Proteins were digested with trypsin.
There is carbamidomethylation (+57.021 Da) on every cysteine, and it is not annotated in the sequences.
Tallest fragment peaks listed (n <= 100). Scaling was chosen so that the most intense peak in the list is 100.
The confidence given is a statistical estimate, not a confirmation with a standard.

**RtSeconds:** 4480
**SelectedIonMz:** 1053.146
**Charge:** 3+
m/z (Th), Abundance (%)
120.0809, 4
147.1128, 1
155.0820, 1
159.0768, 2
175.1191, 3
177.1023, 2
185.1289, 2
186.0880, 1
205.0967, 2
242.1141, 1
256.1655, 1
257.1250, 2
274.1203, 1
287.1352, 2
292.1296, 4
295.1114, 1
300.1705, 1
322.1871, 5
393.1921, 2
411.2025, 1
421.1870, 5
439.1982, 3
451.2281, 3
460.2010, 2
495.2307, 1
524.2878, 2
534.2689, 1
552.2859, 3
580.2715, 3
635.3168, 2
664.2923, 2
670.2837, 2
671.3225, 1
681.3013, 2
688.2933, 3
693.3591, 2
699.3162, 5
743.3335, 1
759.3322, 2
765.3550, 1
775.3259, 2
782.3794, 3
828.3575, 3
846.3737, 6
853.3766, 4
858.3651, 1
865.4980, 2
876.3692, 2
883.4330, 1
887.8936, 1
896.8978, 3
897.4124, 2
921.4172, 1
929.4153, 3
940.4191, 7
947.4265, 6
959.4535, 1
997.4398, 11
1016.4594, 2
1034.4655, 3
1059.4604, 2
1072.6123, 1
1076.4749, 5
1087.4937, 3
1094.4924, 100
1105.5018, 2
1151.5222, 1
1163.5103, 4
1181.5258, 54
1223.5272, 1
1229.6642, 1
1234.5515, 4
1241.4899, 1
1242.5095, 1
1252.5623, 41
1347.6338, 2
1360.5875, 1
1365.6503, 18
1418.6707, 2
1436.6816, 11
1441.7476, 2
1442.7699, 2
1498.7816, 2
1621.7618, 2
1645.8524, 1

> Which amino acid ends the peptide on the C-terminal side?
That is arginine (R).

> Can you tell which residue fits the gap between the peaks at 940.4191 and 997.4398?
With a residue mass of 57.0215, glycine (G) matches the gap of 57.0207.

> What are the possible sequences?
* GFSFIM(+15.99)FTSAGSEGTGQALASPGSCLEEFR (99%)

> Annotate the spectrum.
120.0809 immonium F, 155.0820 int(PG), 159.0768 int(SA), 175.1191 y1+, 177.1023 a2+, 185.1289 int(AL), 186.0880 int(GQ), 205.0967 b2+, 242.1141 int(SPG), 256.1655 int(ALA), 257.1250 int(GQA), 274.1203 b3-H2O+, 287.1352 int(TGQ), 292.1296 b3+, 295.1114 int(M(+15.99)F), 322.1871 y2+, 411.2025 a4+, 421.1870 b4-H2O+, 439.1982 b4+, 451.2281 y3+, 495.2307 int(SFIM(+15.99)), 524.2878 a5+, 534.2689 b5-H2O+, 552.2859 b5+, 580.2715 y4+, 635.3168 b6-CH4SO+, 671.3225 a6+, 681.3013 b6-H2O+, 693.3591 y5+, 699.3162 b6+, 883.4330 b8-CH4SO+, 929.4153 b8-H2O+, 940.4191 y7+, 947.4265 b8+, 997.4398 y8+, 1016.4594 b9-H2O+, 1034.4655 b9+, 1076.4749 y9-H2O+, 1087.4937 b10-H2O+, 1094.4924 y9+, 1105.5018 b10+, 1163.5103 y10-H2O+, 1181.5258 y10+, 1234.5515 y11-H2O+, 1252.5623 y11+, 1347.6338 y12-H2O+, 1360.5875 b13-H2O+, 1365.6503 y12+, 1418.6707 y13-H2O+, 1436.6816 y13+, 1621.7618 y15+

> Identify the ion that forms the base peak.
m/z 1094.4924 is due to y9+, that is, the last 9 residues (PGSCLEEFR), charge 1+.